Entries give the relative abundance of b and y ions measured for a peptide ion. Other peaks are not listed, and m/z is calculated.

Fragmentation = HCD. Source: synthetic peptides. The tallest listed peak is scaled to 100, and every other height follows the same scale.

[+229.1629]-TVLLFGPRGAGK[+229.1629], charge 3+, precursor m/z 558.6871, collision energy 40
    1244.7677/2 [y10+]
    1131.6836/4 [y9+]
    1018.5995/6 [y8+]
    871.5311/4 [y7+]
    860.5443/16 [b6+]
    814.5096/2 [y6+]
    803.5228/18 [b5+]
    672.4217/20 [y11++]
    656.4544/70 [b4+]
    649.8928/3 [b11++]
    622.8875/17 [y10++]
    585.8635/1 [b9++]
    566.3455/9 [y9++]
    561.3558/62 [y4+]
    557.3527/9 [b8++]
    543.3704/100 [b3+]
    509.8034/8 [y8++]
    504.3343/17 [y3+]
    436.2692/9 [y7++]
    433.2972/34 [y2+]
    430.2863/58 [b2+]
    407.7585/7 [y6++]
    376.2757/11 [y1+]
    331.2179/43 [b1+]

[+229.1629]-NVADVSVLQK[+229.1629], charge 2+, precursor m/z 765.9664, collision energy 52
    815.4460/4 [b6+]
    728.4140/7 [b5+]
    629.3456/48 [b4+]
    617.4184/3 [y3+]
    514.3187/15 [b3+]
    504.3343/5 [y2+]
    443.2816/26 [b2+]
    376.2757/18 [y1+]
    344.2131/100 [b1+]

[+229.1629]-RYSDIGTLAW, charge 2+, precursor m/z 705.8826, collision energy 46
    1135.6309/2 [b8+]
    1022.5468/9 [b7+]
    921.4991/25 [b6+]
    864.4777/11 [b5+]
    751.3936/100 [b4+]
    636.3667/9 [b3+]
    568.3191/2 [b8++]
    549.3347/3 [b2+]
    511.7770/9 [b7++]
    461.2532/38 [b6++]
    432.7425/11 [b5++]
    386.2713/20 [b1+]
    276.1343/14 [y2+]
    205.0972/54 [y1+]

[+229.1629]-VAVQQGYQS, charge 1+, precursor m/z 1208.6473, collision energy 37
    1103.6046/2 [b8+]
    975.5461/6 [b7+]
    812.4828/17 [b6+]
    755.4613/17 [b5+]
    627.4027/40 [b4+]
    499.3441/60 [b3+]
    400.2757/100 [b2+]
    329.2386/52 [b1+]
    234.1084/1 [y2+]